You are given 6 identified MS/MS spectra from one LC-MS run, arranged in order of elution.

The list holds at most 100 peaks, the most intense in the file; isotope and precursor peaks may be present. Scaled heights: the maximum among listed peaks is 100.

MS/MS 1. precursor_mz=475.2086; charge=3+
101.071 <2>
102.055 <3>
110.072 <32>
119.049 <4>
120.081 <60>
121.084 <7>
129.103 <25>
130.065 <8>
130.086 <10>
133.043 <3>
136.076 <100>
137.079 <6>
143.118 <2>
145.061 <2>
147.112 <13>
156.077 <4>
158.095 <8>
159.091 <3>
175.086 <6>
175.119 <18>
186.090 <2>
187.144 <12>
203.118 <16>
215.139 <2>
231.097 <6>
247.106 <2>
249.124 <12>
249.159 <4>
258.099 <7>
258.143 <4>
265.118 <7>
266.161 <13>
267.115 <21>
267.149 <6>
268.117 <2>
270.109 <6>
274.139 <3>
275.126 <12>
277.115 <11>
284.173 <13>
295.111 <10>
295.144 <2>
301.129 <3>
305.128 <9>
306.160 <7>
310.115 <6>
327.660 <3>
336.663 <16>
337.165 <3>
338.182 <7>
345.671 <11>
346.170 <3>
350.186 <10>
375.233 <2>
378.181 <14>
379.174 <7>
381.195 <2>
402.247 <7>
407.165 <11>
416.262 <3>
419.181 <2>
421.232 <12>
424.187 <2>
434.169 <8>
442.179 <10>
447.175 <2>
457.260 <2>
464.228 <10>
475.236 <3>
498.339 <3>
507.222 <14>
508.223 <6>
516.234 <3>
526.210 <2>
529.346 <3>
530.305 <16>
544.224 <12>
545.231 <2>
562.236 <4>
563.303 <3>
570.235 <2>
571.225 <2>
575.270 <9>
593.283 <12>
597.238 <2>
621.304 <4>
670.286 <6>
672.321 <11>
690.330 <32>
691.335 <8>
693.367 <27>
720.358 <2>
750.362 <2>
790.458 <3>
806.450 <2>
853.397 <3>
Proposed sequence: M(+15.99)FFEYPGDHHK
Conf.: very high
Formula: C66H86N16O18S | Monoisotopic mass: 1422.6027 Da
Interpreted peaks:
102.055  immonium E
110.072  immonium H
120.081  immonium F
121.084  immonium F isotope
129.103  y1-H2O
130.086  y1-NH3
136.076  immonium Y
137.079  immonium Y isotope
147.112  y1
266.161  y2-H2O
267.115  a2
267.149  y2-NH3
268.117  a2 isotope
270.109  internal PGD
275.126  internal HH
284.173  y2
295.111  b2
295.144  internal FF
310.115  internal GDH
336.663  y6-H2O++
337.165  y6-H2O++ isotope
345.671  y6++
346.170  y6++ isotope
378.181  b3-CH4SO
421.232  y3
424.187  internal FFE
442.179  b3
447.175  internal GDHH
507.222  b4-CH4SO
508.223  b4-CH4SO isotope
544.224  internal PGDHH
545.231  internal PGDHH isotope
571.225  b4
575.270  y5-H2O
593.283  y5
670.286  b5-CH4SO
672.321  y6-H2O
690.330  y6
691.335  y6 isotope
853.397  y7

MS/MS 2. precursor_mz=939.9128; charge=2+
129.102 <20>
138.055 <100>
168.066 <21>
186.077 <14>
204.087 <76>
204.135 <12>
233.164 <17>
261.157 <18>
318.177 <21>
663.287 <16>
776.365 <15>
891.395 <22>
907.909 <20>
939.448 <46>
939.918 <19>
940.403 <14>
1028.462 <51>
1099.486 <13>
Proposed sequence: IFNEM(+15.99)EAHDLGC(+57.02)GAGGGK
Conf.: high
Formula: C77H119N23O28S2 | Monoisotopic mass: 1877.8036 Da
Interpreted peaks:
129.102  y1-H2O
204.135  y2
233.164  a2
261.157  b2
318.177  y4
663.287  y8
776.365  y9
891.395  y10
907.909  p-CH4SO++
1028.462  y11
1099.486  y12

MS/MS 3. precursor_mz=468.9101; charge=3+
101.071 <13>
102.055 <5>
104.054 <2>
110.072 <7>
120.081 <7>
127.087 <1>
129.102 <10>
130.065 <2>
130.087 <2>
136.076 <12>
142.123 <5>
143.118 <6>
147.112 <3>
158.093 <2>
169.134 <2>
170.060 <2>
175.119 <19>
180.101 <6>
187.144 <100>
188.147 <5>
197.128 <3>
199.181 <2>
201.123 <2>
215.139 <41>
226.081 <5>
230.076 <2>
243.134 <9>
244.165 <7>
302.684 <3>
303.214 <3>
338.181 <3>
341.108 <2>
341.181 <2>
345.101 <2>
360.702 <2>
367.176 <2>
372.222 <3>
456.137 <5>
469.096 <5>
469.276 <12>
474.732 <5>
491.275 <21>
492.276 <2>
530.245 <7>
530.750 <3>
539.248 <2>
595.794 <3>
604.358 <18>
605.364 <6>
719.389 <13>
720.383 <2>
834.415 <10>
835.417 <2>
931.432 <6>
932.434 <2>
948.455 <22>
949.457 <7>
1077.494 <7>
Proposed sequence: TLLENDDLGMKR
Conf.: very high
Formula: C58H101N17O21S | Monoisotopic mass: 1403.7079 Da
Interpreted peaks:
102.055  immonium E
104.054  immonium M
158.093  y1-NH3
175.119  y1
187.144  a2
188.147  a2 isotope
197.128  b2-H2O
215.139  b2
230.076  internal ND
243.134  internal LE
302.684  y5++
303.214  y2
474.732  y8++
491.275  y4
492.276  y4 isotope
530.245  y9-H2O++
530.750  y9-H2O++ isotope
539.248  y9++
595.794  y10++
604.358  y5
605.364  y5 isotope
719.389  y6
834.415  y7
835.417  y7 isotope
931.432  y8-NH3
932.434  y8-NH3 isotope
948.455  y8
949.457  y8 isotope
1077.494  y9

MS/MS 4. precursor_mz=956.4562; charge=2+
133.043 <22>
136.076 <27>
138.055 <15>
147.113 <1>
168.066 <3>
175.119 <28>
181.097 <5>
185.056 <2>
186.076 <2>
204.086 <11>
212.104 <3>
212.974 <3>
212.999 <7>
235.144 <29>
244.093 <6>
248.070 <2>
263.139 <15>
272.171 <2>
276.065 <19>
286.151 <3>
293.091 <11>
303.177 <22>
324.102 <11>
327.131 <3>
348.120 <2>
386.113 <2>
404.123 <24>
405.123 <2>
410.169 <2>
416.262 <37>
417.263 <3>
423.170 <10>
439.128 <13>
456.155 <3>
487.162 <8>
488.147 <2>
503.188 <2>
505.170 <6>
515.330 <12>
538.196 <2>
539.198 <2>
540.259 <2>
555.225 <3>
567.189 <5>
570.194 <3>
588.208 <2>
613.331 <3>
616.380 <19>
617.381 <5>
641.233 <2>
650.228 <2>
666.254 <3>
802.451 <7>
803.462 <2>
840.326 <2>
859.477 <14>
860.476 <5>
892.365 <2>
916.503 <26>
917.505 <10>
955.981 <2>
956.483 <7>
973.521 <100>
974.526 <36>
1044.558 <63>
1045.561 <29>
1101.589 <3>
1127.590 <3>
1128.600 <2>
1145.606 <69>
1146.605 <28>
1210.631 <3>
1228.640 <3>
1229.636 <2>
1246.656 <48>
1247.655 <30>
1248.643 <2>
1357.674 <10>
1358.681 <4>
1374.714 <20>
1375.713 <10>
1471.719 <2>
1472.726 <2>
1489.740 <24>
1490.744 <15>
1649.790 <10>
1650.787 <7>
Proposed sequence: VYC(+57.02)DQTTAGGGWTVIQR
Conf.: very high
Formula: C82H126N24O27S | Monoisotopic mass: 1910.8945 Da
Interpreted peaks:
133.043  immonium C(cam)
136.076  immonium Y
175.119  y1
235.144  a2
244.093  internal DQ
248.070  internal C(+57.02)D-CO
263.139  b2
276.065  internal C(+57.02)D
286.151  y2-NH3
303.177  y2
324.102  internal YC(+57.02)
404.123  internal C(+57.02)DQ
405.123  internal C(+57.02)DQ isotope
416.262  y3
417.263  y3 isotope
423.170  b3
439.128  internal YC(+57.02)D
505.170  internal C(+57.02)DQT
515.330  y4
538.196  b4
567.189  internal YC(+57.02)DQ
616.380  y5
617.381  y5 isotope
666.254  b5
802.451  y6
859.477  y7
860.476  y7 isotope
916.503  y8
917.505  y8 isotope
973.521  y9
974.526  y9 isotope
1044.558  y10
1045.561  y10 isotope
1127.590  y11-H2O
1128.600  y11-H2O isotope
1145.606  y11
1146.605  y11 isotope
1228.640  y12-H2O
1229.636  y12-H2O isotope
1246.656  y12
1247.655  y12 isotope
1357.674  y13-NH3
1358.681  y13-NH3 isotope
1374.714  y13
1375.713  y13 isotope
1471.719  y14-H2O
1472.726  y14-H2O isotope
1489.740  y14
1490.744  y14 isotope

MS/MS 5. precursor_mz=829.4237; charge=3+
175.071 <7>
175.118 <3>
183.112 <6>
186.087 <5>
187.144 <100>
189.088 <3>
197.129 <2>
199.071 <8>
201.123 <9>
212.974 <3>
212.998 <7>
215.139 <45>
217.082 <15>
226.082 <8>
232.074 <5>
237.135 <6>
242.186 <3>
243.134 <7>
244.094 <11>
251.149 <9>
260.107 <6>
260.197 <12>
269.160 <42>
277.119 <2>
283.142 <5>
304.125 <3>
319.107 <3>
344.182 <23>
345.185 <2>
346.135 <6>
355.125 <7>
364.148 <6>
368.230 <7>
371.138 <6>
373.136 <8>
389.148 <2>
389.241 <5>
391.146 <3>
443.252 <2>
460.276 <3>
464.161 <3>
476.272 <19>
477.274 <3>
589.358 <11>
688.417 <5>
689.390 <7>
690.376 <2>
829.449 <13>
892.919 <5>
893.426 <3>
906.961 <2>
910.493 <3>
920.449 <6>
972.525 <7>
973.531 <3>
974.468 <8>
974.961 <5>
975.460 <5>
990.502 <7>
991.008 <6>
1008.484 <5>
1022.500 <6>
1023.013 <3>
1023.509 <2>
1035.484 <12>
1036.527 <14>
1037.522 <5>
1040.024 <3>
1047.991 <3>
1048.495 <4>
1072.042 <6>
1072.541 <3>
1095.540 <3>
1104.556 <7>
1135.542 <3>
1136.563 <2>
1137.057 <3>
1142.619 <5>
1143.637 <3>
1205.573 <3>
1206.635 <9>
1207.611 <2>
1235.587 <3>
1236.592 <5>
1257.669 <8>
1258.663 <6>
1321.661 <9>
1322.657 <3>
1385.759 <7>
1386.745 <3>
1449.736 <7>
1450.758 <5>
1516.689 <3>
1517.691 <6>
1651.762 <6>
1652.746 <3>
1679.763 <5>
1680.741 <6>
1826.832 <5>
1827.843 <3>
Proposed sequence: TLEVC(+57.02)ASYLKDGISNM(+15.99)VISEIK
Conf.: very high
Formula: C107H180N26O37S2 | Monoisotopic mass: 2485.2444 Da
Interpreted peaks:
183.112  internal IS-H2O
187.144  a2
189.088  internal SE-CO
197.129  b2-H2O
199.071  internal SE-H2O
201.123  internal IS
215.139  b2
217.082  internal SE
232.074  internal C(+57.02)A
242.186  y2-H2O
243.134  internal LE
260.107  internal VC(+57.02)
260.197  y2
319.107  internal C(+57.02)AS
344.182  b3
345.185  b3 isotope
371.138  internal EVC(+57.02)-H2O
389.148  internal EVC(+57.02)
389.241  y3
443.252  b4
476.272  y4
477.274  y4 isotope
589.358  y5
688.417  y6
906.961  y16++
990.502  y18-CH4SO++
991.008  y18-CH4SO++ isotope
1022.500  y18++
1036.527  y9
1037.522  y9 isotope
1072.042  y19++
1072.541  y19++ isotope
1136.563  y20++
1137.057  y20++ isotope
1206.635  y11
1257.669  y12-CH4SO
1258.663  y12-CH4SO isotope
1321.661  y12
1322.657  y12 isotope
1385.759  y13-CH4SO
1449.736  y13

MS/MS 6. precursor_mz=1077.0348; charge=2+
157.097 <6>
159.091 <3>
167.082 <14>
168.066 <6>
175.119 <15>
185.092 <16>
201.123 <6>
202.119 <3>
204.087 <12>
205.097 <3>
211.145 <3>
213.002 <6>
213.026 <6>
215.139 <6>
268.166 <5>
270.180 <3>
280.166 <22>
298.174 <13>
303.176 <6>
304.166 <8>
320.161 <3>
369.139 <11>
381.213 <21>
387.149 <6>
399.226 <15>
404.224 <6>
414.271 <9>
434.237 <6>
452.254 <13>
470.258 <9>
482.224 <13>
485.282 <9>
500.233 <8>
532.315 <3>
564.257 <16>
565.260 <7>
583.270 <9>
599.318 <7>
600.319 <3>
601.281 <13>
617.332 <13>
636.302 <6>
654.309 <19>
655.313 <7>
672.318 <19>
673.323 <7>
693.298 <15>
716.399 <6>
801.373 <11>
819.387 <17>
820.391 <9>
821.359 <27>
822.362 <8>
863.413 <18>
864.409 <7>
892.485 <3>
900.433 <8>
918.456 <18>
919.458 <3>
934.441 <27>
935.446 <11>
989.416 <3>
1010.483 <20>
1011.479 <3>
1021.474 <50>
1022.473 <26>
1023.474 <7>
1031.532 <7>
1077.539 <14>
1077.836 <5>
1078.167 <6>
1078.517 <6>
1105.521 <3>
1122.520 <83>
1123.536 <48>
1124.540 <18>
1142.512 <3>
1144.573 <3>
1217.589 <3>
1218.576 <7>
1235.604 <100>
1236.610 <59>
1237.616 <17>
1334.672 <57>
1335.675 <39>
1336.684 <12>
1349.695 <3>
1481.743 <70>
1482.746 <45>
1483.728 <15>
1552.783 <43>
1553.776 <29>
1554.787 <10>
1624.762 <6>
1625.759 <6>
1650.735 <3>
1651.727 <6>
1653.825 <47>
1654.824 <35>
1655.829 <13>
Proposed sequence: SDPSLTAFVLTSLQEC(+57.02)TQR
Conf.: very high
Formula: C91H149N25O33S | Monoisotopic mass: 2152.0470 Da
Interpreted peaks:
157.097  internal PS-CO
167.082  internal PS-H2O
175.119  y1
185.092  internal PS
201.123  internal SL
215.139  internal LT
280.166  internal PSL-H2O
298.174  internal PSL
303.176  y2
320.161  internal TAF
369.139  b4-H2O
387.149  b4
399.226  internal PSLT
404.224  y3
470.258  internal PSLTA
482.224  b5-H2O
500.233  b5
564.257  y4
565.260  y4 isotope
583.270  b6-H2O
601.281  b6
617.332  internal PSLTAF
654.309  b7-H2O
655.313  b7-H2O isotope
672.318  b7
673.323  b7 isotope
693.298  y5
801.373  b8-H2O
819.387  b8
820.391  b8 isotope
821.359  y6
822.362  y6 isotope
918.456  b9
919.458  b9 isotope
934.441  y7
935.446  y7 isotope
1021.474  y8
1022.473  y8 isotope
1023.474  y8 2nd isotope
1031.532  b10
1122.520  y9
1217.589  y10-H2O
1218.576  y10-NH3
1235.604  y10
1236.610  y10 isotope
1237.616  y10 2nd isotope
1334.672  y11
1335.675  y11 isotope
1336.684  y11 2nd isotope
1481.743  y12
1482.746  y12 isotope
1552.783  y13
1553.776  y13 isotope
1554.787  y13 2nd isotope
1653.825  y14
1654.824  y14 isotope
1655.829  y14 2nd isotope

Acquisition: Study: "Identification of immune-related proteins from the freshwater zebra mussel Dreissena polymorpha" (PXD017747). Source organism: Dreissena polymorpha. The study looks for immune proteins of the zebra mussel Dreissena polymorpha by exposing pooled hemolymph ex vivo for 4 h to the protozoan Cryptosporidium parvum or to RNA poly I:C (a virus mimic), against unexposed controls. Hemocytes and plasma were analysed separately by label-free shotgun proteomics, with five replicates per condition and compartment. The proteins were cleaved with trypsin. Instrument = Q Exactive HF.